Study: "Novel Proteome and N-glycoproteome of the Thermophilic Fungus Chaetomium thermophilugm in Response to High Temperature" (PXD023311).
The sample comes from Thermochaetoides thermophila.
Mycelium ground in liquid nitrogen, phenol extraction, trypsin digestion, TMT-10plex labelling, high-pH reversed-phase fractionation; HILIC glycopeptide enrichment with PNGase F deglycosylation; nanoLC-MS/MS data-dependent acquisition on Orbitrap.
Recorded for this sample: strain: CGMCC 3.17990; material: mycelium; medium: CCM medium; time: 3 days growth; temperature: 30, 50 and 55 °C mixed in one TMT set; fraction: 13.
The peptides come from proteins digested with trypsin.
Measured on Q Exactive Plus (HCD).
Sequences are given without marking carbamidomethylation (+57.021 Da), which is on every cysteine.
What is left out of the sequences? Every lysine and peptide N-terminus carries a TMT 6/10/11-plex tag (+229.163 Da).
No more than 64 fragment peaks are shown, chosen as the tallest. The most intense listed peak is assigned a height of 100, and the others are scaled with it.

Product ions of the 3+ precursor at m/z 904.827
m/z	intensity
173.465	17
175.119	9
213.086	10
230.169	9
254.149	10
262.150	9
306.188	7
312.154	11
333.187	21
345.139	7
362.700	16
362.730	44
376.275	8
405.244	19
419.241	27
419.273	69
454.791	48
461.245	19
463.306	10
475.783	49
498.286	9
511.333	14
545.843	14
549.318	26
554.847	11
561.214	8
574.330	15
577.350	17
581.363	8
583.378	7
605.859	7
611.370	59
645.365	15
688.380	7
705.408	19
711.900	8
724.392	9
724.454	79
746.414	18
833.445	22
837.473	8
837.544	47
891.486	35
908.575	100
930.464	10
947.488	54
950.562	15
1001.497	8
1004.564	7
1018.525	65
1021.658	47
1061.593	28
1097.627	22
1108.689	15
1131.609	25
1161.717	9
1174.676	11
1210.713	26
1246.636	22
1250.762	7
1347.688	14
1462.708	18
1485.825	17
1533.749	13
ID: GPNIILAISAADTDLANSTALQASR (near certain, 99%)
Elemental formula: C113[13C]4H199N32[15N]O40
Calculated mass: 2711.4657 Da
Source protein: Dynamin-like GTPase MGM1, mitochondrial (MGM1, G0SGC7)
Protein positions: 389-413
Protein's organism: Chaetomium thermophilum
Measured neutral mass: 2711.459 Da
Matched peaks:
mz,ion
908.58,b7+
724.45,b5+
1018.53,y10+
611.37,b4+
947.49,y9+
837.54,b6+
1021.66,b8+
1131.61,y11+
833.45,y8+
1246.64,y12+
333.19,y3+
461.25,y4+
746.41,y7+
1462.71,y14+
1108.69,b9+
574.33,y5+
645.37,y6+
1347.69,y13+
1533.75,y15+
930.46,y9-NH3+
262.15,y2+
498.29,b3+
230.17,intact tag
1161.72,b10-H2O+
175.12,y1+
1001.50,y10-NH3+
1250.76,b11+
345.14,internal-SAAD
583.38,a4+